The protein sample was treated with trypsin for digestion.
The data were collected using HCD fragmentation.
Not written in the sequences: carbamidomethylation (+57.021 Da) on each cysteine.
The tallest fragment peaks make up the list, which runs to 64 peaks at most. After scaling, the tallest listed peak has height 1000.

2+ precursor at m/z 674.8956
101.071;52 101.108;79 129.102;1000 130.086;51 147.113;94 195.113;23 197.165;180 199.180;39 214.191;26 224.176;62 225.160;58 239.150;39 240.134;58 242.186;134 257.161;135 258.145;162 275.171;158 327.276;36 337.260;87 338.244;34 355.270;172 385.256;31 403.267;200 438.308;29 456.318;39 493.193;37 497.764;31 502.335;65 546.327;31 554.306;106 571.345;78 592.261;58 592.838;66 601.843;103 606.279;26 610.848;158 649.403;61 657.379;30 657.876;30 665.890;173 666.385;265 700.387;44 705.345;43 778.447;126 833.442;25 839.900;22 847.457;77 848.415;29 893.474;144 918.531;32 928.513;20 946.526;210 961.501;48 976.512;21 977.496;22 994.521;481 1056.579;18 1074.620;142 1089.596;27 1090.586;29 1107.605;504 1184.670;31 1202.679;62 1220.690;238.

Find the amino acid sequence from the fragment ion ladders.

Precursor at m/z 674.8956 and 2+, hence neutral mass 1347.777 Da.

In the y series, reading runs from the C-terminus and begins at water plus a proton (19.018):
y1 147.113: +128.095 = K
y2 275.171: +128.058 = Q
y3 403.267: +128.096 = K
y4 502.335: +99.068 = V
y5 649.403: +147.068 = F
y6 778.447: +129.044 = E
y7 893.474: +115.027 = D
y8 994.521: +101.047 = T
y9 1107.605: +113.084 = L/I
y10 1220.690: +113.085 = L/I
Step from the last y ion to MH+: 128.09 = K

b series, N-terminal end first, starting from the mass of a proton (1.007):
b2 242.186: +241.179 = a gap (could be K + L/I, in either order)
b3 355.270: +113.084 = L/I
b4 456.318: +101.048 = T
b5 571.345: +115.027 = D
b6 700.387: +129.042 = E
b7 847.457: +147.070 = F
b8 946.526: +99.069 = V
b9 1074.620: +128.094 = K
b10 1202.679: +128.059 = Q
From the last b ion up to MH+ less water: 128.09 = K

Matched peptide: KLITDEFVKQK. Calculated mass: 1347.776 Da. The masses do not tell L from I, so that choice is not read from the ladders.

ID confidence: confident
Explained peaks: [(101.071, "imm. Q"), (101.108, "a(1)+"), (129.102, "y(1)-H2O+"), (130.086, "y(1)-NH3+"), (147.113, "y(1)+"), (214.191, "a(2)+"), (224.176, "b(2)-H2O+"), (225.160, "b(2)-NH3+"), (242.186, "b(2)+"), (257.161, "y(2)-H2O+"), (258.145, "y(2)-NH3+"), (275.171, "y(2)+"), (327.276, "a(3)+"), (337.260, "b(3)-H2O+"), (338.244, "b(3)-NH3+"), (355.270, "b(3)+"), (385.256, "y(3)-H2O+"), (403.267, "y(3)+"), (438.308, "b(4)-H2O+"), (456.318, "b(4)+"), (493.193, "TDEF internal"), (497.764, "y(8)++"), (502.335, "y(4)+"), (554.306, "y(9)++"), (571.345, "b(5)+"), (592.838, "b(10)-H2O++"), (601.843, "b(10)++"), (610.848, "y(10)++"), (649.403, "y(5)+"), (665.890, "prec-H2O++"), (666.385, "prec-NH3++"), (700.387, "b(6)+"), (778.447, "y(6)+"), (847.457, "b(7)+"), (893.474, "y(7)+"), (918.531, "a(8)+"), (928.513, "b(8)-H2O+"), (946.526, "b(8)+"), (976.512, "y(8)-H2O+"), (977.496, "y(8)-NH3+"), (994.521, "y(8)+"), (1074.620, "b(9)+"), (1089.596, "y(9)-H2O+"), (1090.586, "y(9)-NH3+"), (1107.605, "y(9)+"), (1184.670, "b(10)-H2O+"), (1202.679, "b(10)+"), (1220.690, "y(10)+")]